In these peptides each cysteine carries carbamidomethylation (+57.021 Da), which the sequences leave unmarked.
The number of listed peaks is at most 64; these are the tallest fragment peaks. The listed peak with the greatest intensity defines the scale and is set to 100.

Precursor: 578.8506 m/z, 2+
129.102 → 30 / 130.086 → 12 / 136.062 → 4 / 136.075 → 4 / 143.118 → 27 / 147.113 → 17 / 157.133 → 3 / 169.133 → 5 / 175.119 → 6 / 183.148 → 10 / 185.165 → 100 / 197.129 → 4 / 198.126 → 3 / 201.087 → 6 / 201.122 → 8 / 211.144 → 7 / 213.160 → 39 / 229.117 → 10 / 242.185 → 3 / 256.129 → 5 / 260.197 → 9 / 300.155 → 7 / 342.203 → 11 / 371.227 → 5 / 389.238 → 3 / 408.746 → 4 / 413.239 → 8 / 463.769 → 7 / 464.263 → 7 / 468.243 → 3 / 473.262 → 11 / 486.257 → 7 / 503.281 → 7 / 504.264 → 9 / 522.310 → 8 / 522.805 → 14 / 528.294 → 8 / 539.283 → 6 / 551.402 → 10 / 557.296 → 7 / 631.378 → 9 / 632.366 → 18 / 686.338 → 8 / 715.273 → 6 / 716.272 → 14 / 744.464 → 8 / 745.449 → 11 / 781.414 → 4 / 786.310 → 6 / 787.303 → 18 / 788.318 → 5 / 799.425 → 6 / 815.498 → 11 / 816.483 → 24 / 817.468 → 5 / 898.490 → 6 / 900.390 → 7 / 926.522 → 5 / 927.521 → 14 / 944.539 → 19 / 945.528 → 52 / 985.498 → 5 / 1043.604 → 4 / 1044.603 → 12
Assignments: 147.113 (y1), 260.197 (y2), 503.281 (y4), 631.378 (y5), 744.464 (y6), 815.498 (y7), 944.539 (y8), 1043.604 (y9), 522.310 (y9²⁺), 213.160 (b2), 342.203 (b3), 413.239 (b4), 129.102 (y1-H2O), 130.086 (y1-NH3), 242.185 (y2-H2O), 371.227 (y3-NH3), 486.257 (y4-NH3), 926.522 (y8-H2O), 927.521 (y8-NH3), 463.769 (y8-H2O²⁺), 464.263 (y8-NH3²⁺), 185.165 (a2), 201.087 (int EA), 201.122 (int VE-CO), 229.117 (int VE), 300.155 (int VEA)
Rank 1: IVEAIKDQLK - high, 99%
Calculated monoisotopic mass: 1155.6863 Da | Cleavages seen: 8 of 9 | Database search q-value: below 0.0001 | Taxon: Cupriavidus metallidurans | Precursor neutral mass: 1155.687 Da | Order not shown by the fragments: D7-Q8

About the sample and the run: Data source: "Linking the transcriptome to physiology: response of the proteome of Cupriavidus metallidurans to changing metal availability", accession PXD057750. Sample: Cupriavidus metallidurans CH34. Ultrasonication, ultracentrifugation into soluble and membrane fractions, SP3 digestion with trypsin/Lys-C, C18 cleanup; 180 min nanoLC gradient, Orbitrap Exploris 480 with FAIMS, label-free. Conditions of this sample: medium: Tris-buffered mineral salt medium with sodium gluconate. Protease: trypsin. Note that the data were acquired on Orbitrap Exploris 480 with HCD fragmentation.